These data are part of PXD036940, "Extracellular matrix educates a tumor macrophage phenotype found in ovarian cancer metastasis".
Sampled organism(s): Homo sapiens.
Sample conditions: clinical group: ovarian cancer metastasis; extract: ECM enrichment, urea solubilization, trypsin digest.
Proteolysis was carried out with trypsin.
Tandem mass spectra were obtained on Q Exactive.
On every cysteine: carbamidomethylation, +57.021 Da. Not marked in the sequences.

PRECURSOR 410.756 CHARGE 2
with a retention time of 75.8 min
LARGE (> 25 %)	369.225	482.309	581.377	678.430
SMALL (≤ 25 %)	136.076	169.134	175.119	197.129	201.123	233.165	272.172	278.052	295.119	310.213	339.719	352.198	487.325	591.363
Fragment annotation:
y1 +R 175.119
y2 +P 272.172
y3 +P 369.225
y4 +L 482.309
y6 +VP 678.430
y6^2+ 339.719
y3-NH3 352.198
internal VP-CO 169.134
internal VP 197.129
internal VPL 310.213
Candidate: AAVPLPPR (prob. 0.65) / AAPVLPPR (prob. 0.25)